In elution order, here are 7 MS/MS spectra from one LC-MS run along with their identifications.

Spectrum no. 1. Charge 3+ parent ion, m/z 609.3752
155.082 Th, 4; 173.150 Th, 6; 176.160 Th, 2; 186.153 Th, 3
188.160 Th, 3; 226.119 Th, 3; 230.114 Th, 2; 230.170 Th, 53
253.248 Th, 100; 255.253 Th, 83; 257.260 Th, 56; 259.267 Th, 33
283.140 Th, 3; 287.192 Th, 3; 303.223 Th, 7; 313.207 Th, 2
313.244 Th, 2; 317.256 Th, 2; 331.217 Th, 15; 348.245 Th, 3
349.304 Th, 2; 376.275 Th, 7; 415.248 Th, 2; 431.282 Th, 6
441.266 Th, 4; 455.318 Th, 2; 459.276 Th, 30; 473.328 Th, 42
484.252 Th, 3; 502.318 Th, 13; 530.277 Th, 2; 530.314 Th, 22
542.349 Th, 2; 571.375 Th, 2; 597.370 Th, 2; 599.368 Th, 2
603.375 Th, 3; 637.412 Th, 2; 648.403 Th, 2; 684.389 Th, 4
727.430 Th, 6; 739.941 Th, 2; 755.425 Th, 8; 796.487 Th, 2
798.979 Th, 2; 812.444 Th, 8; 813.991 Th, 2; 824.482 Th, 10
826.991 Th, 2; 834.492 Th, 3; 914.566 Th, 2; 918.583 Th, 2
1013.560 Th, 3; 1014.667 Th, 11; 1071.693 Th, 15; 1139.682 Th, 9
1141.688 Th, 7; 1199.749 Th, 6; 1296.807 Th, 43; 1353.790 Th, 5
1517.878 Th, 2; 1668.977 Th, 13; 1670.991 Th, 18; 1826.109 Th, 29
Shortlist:
  [TMT6plex]-TQAPGAGPSK[TMT6plex]PK[TMT6plex] (very high, 99%)
Modifications: a TMT 6/10/11-plex tag on the N-terminus, a TMT 6/10/11-plex tag on K10 and a TMT 6/10/11-plex tag on K12
Calculated monoisotopic mass: 1825.1030 Da
Precursor mass error: +0.4 ppm
Organism: Pisum sativum
Observed mass: 1825.104 Da
Fragment annotation:
- 226.119: int. APG
- 230.170: tag ion
- 283.140: int. PGAG
- 303.223: a1
- 331.217: b1
- 376.275: y1
- 431.282: a2
- 441.266: b2-H2O
- 455.318: y2-H2O
- 459.276: b2
- 473.328: y2
- 502.318: a3
- 530.314: b3
- 542.349: int. PSK[TMT6plex]
- 599.368: int. GPSK[TMT6plex]
- 603.375: p-H2O³⁺
- 684.389: b5
- 727.430: a6
- 739.941: y11-NH3²⁺
- 755.425: b6
- 812.444: b7
- 1014.667: y5
- 1071.693: y6
- 1199.749: y8
- 1296.807: y9
- 1353.790: b10
- 1826.109: p

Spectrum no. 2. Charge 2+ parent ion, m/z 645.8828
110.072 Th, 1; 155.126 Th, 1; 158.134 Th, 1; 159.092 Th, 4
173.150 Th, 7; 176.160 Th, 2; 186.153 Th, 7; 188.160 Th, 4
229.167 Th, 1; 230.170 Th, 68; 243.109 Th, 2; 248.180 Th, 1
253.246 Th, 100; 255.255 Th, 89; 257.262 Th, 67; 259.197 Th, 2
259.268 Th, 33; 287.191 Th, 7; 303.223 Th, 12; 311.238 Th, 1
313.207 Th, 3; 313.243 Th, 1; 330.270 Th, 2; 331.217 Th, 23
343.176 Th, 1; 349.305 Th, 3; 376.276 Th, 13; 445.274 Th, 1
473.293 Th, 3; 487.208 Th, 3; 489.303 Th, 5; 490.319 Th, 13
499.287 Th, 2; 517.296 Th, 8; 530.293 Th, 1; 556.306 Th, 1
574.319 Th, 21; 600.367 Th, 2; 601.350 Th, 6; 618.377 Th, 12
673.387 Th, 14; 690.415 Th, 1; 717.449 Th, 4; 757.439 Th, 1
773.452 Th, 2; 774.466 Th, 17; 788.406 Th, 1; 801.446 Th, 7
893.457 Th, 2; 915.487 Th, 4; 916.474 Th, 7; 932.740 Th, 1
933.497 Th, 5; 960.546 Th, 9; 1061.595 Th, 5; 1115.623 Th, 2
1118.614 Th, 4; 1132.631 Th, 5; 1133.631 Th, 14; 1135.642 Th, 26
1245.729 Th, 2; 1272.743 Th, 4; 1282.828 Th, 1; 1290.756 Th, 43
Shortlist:
  [TMT6plex]-TWGVQNK[TMT6plex] (very high, 99%)
Modifications: a TMT 6/10/11-plex tag on the N-terminus and a TMT 6/10/11-plex tag on K7
Calculated monoisotopic mass: 1289.7498 Da
Precursor mass error: +1.0 ppm
Organism: Pisum sativum
Observed mass: 1289.751 Da
Fragment annotation:
- 159.092: Imm-W
- 230.170: tag ion
- 303.223: a1
- 331.217: b1
- 343.176: int. WGV
- 376.276: y1
- 473.293: y2-NH3
- 489.303: a2
- 490.319: y2
- 499.287: b2-H2O
- 517.296: b2
- 556.306: b3-H2O
- 574.319: b3
- 600.367: y3-H2O
- 601.350: y3-NH3
- 618.377: y3
- 673.387: b4
- 717.449: y4
- 757.439: y5-NH3
- 773.452: a5
- 774.466: y5
- 801.446: b5
- 915.487: b6
- 960.546: y6
- 1290.756: p

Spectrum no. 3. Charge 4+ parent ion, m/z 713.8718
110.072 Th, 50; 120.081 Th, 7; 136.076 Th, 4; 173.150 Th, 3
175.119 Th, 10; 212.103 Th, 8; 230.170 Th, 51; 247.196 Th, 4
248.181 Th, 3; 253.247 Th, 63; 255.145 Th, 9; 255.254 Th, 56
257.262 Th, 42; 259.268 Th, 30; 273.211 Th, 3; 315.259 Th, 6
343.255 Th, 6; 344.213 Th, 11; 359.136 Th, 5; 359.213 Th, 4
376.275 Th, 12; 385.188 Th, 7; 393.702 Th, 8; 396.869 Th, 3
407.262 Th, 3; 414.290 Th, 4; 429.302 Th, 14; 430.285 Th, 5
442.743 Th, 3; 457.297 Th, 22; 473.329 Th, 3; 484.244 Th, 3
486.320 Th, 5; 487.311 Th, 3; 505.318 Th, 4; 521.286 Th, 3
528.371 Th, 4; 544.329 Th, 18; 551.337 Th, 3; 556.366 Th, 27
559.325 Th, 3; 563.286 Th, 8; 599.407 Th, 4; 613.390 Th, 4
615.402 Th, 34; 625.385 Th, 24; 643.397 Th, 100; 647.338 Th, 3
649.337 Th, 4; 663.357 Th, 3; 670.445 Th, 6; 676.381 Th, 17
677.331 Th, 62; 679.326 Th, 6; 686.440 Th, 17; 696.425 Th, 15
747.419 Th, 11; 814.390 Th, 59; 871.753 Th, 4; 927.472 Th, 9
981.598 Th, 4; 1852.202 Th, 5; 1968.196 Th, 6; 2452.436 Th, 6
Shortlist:
  [+229.1629]-IC[+45.9877]ANHLILPNM[+15.9949]TVQEHAGNEK[+229.1629] (high, 90%)
Organism: Pisum sativum
Observed mass: 2851.458 Da
Fragment annotation:
- 110.072: Imm-H
- 230.170: tag ion
- 315.259: a1
- 343.255: b1
- 359.136: int. PNM[+15.9949]
- 376.275: y1
- 442.743: y6²⁺
- 487.311: y2-H2O
- 505.318: y2
- 563.286: b3
- 649.337: a4
- 676.381: y4
- 677.331: b4
- 747.419: y5
- 814.390: b5
- 927.472: b6

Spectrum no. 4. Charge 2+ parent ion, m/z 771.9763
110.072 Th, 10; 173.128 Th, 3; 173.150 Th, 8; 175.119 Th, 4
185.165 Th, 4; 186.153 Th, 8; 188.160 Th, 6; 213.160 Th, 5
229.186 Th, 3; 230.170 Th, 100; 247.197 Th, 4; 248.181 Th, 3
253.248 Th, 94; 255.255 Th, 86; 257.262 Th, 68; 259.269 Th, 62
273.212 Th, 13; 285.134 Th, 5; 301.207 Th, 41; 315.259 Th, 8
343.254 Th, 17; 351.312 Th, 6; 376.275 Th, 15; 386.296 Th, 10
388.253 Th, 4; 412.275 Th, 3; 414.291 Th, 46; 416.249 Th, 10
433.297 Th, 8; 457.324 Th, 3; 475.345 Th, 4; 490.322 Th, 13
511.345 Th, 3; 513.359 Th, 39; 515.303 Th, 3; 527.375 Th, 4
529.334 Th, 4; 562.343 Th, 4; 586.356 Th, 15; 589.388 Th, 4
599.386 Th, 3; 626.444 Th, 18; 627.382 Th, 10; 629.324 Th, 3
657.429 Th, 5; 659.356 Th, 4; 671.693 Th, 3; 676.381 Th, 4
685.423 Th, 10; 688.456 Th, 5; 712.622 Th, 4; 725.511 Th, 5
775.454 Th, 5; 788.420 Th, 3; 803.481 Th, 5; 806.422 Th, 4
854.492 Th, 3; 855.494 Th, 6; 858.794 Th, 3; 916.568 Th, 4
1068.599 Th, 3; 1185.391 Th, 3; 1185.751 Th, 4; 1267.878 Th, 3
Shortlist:
  [TMT6plex]-LFHIDVNVK[TMT6plex] (high, 90%)
Modifications: a TMT 6/10/11-plex tag on the N-terminus and a TMT 6/10/11-plex tag on K9
Calculated monoisotopic mass: 1541.9335 Da
Precursor mass error: +2.9 ppm
Organism: Pisum sativum
Observed mass: 1541.938 Da
Fragment annotation:
- 110.072: Imm-H
- 230.170: tag ion
- 315.259: a1
- 343.254: b1
- 376.275: y1
- 475.345: y2
- 490.322: b2
- 589.388: y3
- 599.386: a3
- 627.382: b3
- 688.456: y4
- 803.481: y5
- 855.494: b5
- 916.568: y6
- 1068.599: b7

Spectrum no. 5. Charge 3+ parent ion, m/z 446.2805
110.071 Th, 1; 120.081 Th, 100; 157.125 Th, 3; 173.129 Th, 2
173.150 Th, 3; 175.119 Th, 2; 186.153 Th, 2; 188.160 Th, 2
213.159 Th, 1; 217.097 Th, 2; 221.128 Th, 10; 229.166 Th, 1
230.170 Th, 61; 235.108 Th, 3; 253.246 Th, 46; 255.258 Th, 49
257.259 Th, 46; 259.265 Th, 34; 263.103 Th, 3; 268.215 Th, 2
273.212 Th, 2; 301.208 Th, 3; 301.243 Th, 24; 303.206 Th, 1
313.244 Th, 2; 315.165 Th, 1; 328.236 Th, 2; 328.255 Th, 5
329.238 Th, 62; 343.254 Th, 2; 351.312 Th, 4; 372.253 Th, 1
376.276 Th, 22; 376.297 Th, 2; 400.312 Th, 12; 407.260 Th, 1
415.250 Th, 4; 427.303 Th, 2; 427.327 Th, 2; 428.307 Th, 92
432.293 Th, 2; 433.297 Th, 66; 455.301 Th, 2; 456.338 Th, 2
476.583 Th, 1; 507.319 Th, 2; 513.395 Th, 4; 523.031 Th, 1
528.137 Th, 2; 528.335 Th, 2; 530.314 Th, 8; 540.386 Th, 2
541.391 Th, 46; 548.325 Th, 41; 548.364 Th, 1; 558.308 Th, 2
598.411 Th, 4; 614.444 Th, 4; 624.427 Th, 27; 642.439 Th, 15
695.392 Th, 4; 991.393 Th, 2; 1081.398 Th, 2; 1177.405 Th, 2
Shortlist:
  [TMT6plex]-VVLTFDGK[TMT6plex] (very high, 99%)
Modifications: a TMT 6/10/11-plex tag on the N-terminus and a TMT 6/10/11-plex tag on K8
Calculated monoisotopic mass: 1335.8168 Da
Precursor mass error: +2.2 ppm
Organism: Pisum sativum
Observed mass: 1335.820 Da
Fragment annotation:
- 120.081: Imm-F
- 213.159: int. VL
- 230.170: tag ion
- 235.108: int. FD-CO
- 263.103: int. FD
- 301.243: a1
- 329.238: b1
- 376.276: y1
- 400.312: a2
- 428.307: b2
- 433.297: y2
- 513.395: a3
- 530.314: y3-H2O
- 541.391: b3
- 548.325: y3
- 614.444: a4
- 624.427: b4-H2O
- 642.439: b4
- 695.392: y4

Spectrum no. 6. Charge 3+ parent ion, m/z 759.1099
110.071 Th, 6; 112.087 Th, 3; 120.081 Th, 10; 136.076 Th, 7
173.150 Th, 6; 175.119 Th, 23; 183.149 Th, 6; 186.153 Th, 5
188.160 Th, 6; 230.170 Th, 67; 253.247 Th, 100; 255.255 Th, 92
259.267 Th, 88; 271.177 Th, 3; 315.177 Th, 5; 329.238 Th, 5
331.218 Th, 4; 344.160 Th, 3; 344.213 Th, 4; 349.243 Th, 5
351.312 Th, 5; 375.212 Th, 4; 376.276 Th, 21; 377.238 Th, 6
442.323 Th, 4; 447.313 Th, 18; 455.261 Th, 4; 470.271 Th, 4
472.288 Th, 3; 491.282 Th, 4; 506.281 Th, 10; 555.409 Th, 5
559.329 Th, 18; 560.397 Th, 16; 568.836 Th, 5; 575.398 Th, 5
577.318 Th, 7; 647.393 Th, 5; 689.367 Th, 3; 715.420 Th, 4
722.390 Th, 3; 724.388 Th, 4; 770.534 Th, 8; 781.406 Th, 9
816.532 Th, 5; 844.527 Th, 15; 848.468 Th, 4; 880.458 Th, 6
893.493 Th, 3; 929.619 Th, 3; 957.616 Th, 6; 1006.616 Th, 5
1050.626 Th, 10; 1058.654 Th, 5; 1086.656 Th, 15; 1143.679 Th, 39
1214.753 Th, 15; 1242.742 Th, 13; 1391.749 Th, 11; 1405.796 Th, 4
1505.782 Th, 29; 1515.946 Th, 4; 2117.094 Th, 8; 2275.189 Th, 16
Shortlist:
  [+229.1629]-QK[+229.1629]ELEGVC[+45.9877]NPIIAK[+229.1629] (high, 90%)
Observed mass: 2274.308 Da
Fragment annotation:
- 230.170: tag ion
- 349.243: b2-H2O²⁺
- 376.276: y1
- 447.313: y2
- 560.397: y3
- 770.534: y5
- 816.532: a3
- 844.527: b3
- 929.619: a4
- 957.616: b4
- 1058.654: a5
- 1086.656: b5
- 1143.679: b6
- 1214.753: a7
- 1242.742: b7
- 1391.749: b8
- 1505.782: b9

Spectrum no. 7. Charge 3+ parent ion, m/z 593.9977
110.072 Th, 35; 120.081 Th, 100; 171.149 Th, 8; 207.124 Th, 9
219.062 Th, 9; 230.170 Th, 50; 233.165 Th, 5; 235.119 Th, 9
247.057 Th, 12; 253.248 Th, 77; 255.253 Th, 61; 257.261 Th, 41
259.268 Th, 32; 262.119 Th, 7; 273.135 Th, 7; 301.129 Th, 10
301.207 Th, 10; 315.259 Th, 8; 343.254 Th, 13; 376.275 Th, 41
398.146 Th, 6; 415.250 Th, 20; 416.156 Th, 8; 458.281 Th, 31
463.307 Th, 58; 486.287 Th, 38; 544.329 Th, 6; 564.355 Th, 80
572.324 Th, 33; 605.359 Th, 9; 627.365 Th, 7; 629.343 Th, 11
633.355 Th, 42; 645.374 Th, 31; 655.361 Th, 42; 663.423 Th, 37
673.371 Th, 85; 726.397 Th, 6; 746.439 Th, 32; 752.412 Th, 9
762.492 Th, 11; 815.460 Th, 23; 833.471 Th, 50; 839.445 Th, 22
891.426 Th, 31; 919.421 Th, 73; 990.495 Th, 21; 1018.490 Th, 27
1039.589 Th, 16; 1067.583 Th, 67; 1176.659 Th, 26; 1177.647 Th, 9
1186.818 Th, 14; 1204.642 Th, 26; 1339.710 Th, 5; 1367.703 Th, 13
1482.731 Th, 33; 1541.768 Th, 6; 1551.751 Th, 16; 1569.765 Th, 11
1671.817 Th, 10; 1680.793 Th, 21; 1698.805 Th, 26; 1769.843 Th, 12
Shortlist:
  [+229.1629]-LDNTPC[+45.9877]VVVTSK[+229.1629] (high, 90%)
Organism: Pisum sativum
Observed mass: 1778.971 Da
Fragment annotation:
- 230.170: tag ion
- 315.259: a1
- 343.254: b1
- 376.275: y1
- 458.281: b2
- 463.307: y2
- 544.329: a3
- 564.355: y3
- 572.324: b3
- 645.374: a4
- 655.361: b4-H2O
- 663.423: y4
- 673.371: b4
- 752.412: b5-H2O
- 762.492: y5
- 891.426: a6
- 919.421: b6
- 990.495: a7
- 1018.490: b7

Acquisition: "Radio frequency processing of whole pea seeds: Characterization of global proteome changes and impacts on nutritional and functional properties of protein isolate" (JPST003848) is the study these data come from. The sample comes from Lathyrus oleraceus subsp. oleraceus. Sample conditions: material: seed protein isolate. Digestion protease: trypsin. Note that the instrument was Q Exactive.